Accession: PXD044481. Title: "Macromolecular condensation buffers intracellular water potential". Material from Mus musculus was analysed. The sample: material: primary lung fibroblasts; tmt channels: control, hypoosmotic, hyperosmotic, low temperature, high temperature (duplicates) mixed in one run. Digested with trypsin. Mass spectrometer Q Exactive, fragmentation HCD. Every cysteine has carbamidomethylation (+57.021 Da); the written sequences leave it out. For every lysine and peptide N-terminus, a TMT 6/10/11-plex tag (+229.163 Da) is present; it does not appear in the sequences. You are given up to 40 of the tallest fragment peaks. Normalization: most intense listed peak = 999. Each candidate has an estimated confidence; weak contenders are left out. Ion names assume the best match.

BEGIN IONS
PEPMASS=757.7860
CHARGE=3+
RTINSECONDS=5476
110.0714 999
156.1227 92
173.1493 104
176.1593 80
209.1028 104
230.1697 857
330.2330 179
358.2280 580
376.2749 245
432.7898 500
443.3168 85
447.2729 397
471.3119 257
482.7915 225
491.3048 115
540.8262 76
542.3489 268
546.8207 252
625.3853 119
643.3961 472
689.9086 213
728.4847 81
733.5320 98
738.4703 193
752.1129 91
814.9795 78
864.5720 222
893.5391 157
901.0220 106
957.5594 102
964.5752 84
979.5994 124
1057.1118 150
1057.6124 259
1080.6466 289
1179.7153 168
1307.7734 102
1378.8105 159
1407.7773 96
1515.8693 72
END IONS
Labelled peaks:
376.2749 → y1+ +K
733.5320 → y2+ +K
864.5720 → y3+ +M
432.7898 → y3++
979.5994 → y4+ +D
1080.6466 → y5+ +T
540.8262 → y5++
1179.7153 → y6+ +V
1307.7734 → y7+ +Q
1378.8105 → y8+ +A
689.9086 → y8++
1515.8693 → y9+ +H
814.9795 → y10++ +L
901.0220 → y12++ +AT
957.5594 → y13++ +I
358.2280 → b1+ +Q
471.3119 → b2+ +I
542.3489 → b3+ +A
643.3961 → b4+ +T
893.5391 → b6+ +LH
447.2729 → b6++
964.5752 → b7+ +A
482.7915 → b7++
546.8207 → b8++ +Q
1407.7773 → b11+ +VTD
625.3853 → b4-H2O+
738.4703 → b5-H2O+
330.2330 → a1+
443.3168 → a2+
752.1129 → p-NH3+++
209.1028 → int. HA
110.0714 → immonium H
230.1697 → cleaved tag
Potential peptides: {"QIATLHAQVTDMKK": "99%"}
Theoretical neutral mass: 2270.3389 Da
Matched intensity: 90%
Cleavages seen: 13 of 13
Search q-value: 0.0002
Protein: Myosin-9 (Myh9, Q8VDD5)
Organism: Mus musculus
Measured neutral mass: 2270.336 Da